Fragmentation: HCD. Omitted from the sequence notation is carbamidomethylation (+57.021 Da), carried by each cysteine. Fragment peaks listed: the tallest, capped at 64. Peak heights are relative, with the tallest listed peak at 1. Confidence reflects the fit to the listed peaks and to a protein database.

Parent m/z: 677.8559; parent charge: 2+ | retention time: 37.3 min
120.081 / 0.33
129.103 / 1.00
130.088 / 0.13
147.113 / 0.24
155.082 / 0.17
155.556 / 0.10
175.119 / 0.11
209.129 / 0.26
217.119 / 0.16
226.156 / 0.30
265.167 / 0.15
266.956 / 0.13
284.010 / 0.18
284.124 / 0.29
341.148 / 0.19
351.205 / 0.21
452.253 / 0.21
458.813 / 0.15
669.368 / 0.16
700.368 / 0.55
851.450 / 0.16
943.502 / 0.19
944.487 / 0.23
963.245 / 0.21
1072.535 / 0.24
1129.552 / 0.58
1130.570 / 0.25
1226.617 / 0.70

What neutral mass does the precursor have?
Subtract 1.00728 from the m/z and multiply the result by 2: 1353.697 Da.

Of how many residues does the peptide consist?
13 residues long.

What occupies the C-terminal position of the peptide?
Lysine [K].

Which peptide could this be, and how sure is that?
KPGEGSVFTTGFK (0.99)

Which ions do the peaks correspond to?
120.081 (Imm-F); 129.103 (y1-H2O); 130.088 (y1-NH3); 147.113 (y1); 155.082 (internal-PG); 209.129 (b2-NH3); 226.156 (b2); 265.167 (b3-H2O); 284.124 (internal-PGE); 341.148 (internal-PGEG); 351.205 (y3); 452.253 (y4); 700.368 (y6); 943.502 (y9); 1072.535 (y10); 1129.552 (y11); 1226.617 (y12)

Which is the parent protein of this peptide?
Steryl-sulfatase (STS, P08842), residues 171 to 183.

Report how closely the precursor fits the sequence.
Calc. m/z 677.8537, error +3.2 ppm.

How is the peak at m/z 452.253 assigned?
What appears at m/z 452.253 is y4, namely the last 4 residues (TGFK), charge 1+.